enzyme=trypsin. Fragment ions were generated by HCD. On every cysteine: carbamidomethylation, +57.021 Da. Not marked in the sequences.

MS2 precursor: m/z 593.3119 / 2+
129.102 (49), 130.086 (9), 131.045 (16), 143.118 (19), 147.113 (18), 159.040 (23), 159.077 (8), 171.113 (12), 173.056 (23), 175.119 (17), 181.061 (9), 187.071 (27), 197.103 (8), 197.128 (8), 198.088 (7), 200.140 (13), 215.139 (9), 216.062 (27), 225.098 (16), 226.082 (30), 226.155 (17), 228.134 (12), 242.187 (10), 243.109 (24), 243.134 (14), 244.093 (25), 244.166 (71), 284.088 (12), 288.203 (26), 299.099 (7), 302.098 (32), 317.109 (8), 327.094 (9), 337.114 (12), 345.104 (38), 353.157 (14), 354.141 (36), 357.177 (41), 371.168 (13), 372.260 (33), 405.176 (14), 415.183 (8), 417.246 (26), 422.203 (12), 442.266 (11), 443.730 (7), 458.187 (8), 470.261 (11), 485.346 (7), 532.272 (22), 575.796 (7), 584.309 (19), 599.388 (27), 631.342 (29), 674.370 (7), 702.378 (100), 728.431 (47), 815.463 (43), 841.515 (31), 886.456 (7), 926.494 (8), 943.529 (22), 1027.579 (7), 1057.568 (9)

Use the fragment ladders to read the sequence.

The precursor ion (m/z 593.3119, charge 2+) has a neutral mass of 1184.609 Da.

y ions, from the C-terminus, starting at water plus a proton (19.018):
y1 147.113: +128.095 = K
y2 244.166: +97.053 = P
y3 372.260: +128.094 = K
y4 485.346: +113.086 = L/I
y5 599.388: +114.042 = N
y6 728.431: +129.043 = E
y7 841.515: +113.084 = L/I
y 1027.579: +186.064 = a gap that may be W, or A + D, or E + G (this step gives no order)
What is left from the last y ion to MH+: 158.04 = N(+0.98) with the terminal +43.01

b series read N-terminus first; origin at a proton (1.007):
b1 159.040: +158.033 = N(+0.98) with the terminal +43.01
b2 216.062: +57.022 = G
b3 345.104: +129.042 = E
b4 458.187: +113.083 = L/I

Matched peptide: (carb)-N(deam)GELENIKPK. Calculated mass: 1184.604 Da. Caveat: nothing in these steps tells L from I.

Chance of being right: 0.99
Identified fragments:
- 147.11: y1
- 244.17: y2
- 372.26: y3
- 485.35: y4
- 599.39: y5
- 728.43: y6
- 841.52: y7
- 1027.58: y9
- 159.04: b1
- 216.06: b2
- 345.10: b3
- 458.19: b4
- 129.10: y1-H2O
- 130.09: y1-NH3
- 226.16: y2-H2O
- 327.09: b3-H2O
- 131.05: a1
- 317.11: a3
- 584.31: parent-H2O^2+
- 357.18: int(LEN)
- 470.26: int(LENI)
Likely interfering peptide: QNQIAVDEIR, charge 2, m/z 593.31; its peaks: y1 175.12, b2 243.11, y2 288.20, b3 371.17, y3 417.25, y4 532.27, y5 631.34, y6 702.38, y7 815.46, y9 1057.57